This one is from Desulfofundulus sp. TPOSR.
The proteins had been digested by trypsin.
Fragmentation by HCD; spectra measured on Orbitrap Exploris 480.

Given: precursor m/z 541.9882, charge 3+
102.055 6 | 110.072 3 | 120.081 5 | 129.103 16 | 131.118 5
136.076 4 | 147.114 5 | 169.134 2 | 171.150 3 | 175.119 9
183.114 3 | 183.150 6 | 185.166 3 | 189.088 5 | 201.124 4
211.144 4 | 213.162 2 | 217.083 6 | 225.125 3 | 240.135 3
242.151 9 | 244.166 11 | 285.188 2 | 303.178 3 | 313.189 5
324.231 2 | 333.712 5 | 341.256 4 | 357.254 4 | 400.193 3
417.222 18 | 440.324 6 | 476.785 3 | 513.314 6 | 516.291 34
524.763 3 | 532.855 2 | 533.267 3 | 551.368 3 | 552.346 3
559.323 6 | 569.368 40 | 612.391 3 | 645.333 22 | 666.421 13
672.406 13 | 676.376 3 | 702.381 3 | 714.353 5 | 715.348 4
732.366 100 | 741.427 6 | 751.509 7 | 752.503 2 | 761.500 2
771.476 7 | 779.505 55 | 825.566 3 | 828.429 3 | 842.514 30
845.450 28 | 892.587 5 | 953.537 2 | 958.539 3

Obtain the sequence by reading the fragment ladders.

The precursor's neutral mass is 1622.943 Da, given m/z 541.9882 and charge 3+.

Reading from the C-terminal end, the y series starts at water plus a proton (19.018):
y1 175.119: +156.101 = R
y2 303.178: +128.059 = Q
y3 417.222: +114.044 = N
y4 516.291: +99.069 = V
y5 645.333: +129.042 = E
y6 732.366: +87.033 = S
y7 845.450: +113.084 = L/I
y8 958.539: +113.089 = L/I
Mass difference, last y ion to MH+: 665.41 = a gap (residues unknown)

b series, read from the N-terminus, starting from a proton (1.007):
b? 341.256: +340.249 = a gap (residues unknown)
b? 440.324: +99.068 = V
b? 569.368: +129.044 = E
b? 666.421: +97.053 = P
b? 779.505: +113.084 = L/I
b? 892.587: +113.082 = L/I

What the steps support is <gap 340.249>VEPLLSEVNQR; they leave the rest open. L is written for L/I.

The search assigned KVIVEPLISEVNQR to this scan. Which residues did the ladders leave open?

340.249 = KVI (calculated 340.247)
Total: 1622.936 Da calculated, 1622.943 Da from the precursor.

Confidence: firm, 99%
Ion assignments: 732.366: y6, 779.505: b7, 569.368: b5, 516.291: y4, 845.450: y7, 645.333: y5, 417.222: y3, 666.421: b6, 175.119: y1, 751.509: a7, 102.055: Imm-E, 440.324: b4, 217.083: int(SE), 189.088: int(SE-CO), 892.587: b8, 333.712: b6(2+), 714.353: y6-H2O, 211.144: b2-NH3, 201.124: int(IS), 341.256: b3, 400.193: y3-NH3, 552.346: b5-NH3, 183.114: int(IS-H2O), 958.539: y8, 828.429: y7-NH3, 185.166: int(VI-CO), 303.178: y2, 213.162: int(VI), 285.188: b5(2+), 761.500: b7-H2O, 324.231: b3-NH3